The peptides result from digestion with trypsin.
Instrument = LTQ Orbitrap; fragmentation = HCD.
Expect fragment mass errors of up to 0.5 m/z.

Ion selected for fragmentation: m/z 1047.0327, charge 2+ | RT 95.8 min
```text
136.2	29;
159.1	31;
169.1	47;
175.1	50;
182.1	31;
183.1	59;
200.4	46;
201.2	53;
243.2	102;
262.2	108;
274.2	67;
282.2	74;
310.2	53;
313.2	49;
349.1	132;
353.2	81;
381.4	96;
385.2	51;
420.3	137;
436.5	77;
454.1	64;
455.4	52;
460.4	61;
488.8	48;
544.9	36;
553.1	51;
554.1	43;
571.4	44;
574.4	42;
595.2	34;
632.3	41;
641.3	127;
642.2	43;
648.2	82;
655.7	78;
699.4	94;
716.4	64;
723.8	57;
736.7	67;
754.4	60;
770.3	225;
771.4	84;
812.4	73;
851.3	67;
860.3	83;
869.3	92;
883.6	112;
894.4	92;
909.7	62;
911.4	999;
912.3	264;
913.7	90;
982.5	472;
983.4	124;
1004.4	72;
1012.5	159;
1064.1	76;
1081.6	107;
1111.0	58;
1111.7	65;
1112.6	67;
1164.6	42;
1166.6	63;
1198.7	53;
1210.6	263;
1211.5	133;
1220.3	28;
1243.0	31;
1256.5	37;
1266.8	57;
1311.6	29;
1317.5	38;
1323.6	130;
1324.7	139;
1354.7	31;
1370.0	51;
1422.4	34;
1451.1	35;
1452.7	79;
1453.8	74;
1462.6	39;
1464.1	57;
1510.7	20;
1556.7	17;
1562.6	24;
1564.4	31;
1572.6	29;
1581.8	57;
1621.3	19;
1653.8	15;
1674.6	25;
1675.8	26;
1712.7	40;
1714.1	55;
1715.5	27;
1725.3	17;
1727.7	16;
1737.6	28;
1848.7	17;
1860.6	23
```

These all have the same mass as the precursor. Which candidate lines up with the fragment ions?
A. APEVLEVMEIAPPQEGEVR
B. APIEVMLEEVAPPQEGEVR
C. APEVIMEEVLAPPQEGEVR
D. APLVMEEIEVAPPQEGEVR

D: APLVMEEIEVAPPQEGEVR. Matched b and y ions stand at 8 for A, 15 for B, 11 for C and 19 for D.

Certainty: high
Annotation: y1 (175.1); y2 (274.2); y8 (911.4); y9 (982.5); y10 (1081.6); y11 (1210.6); y12 (1323.6); y13 (1452.7); y14 (1581.8); y15 (1712.7); b2 (169.1); b3 (282.2); b4 (381.4); b6 (641.3); b7 (770.3); b8 (883.6); b9 (1012.5); b10 (1111.7); y3-H2O (385.2); y5-H2O (571.4); y6-H2O (699.4); y8-NH3 (894.4); b11-H2O (1164.6); a4 (353.2); b6 isotope (642.2); b7 isotope (771.4); y8 isotope (912.3); y9 isotope (983.4); y11 isotope (1211.5); y13 isotope (1453.8)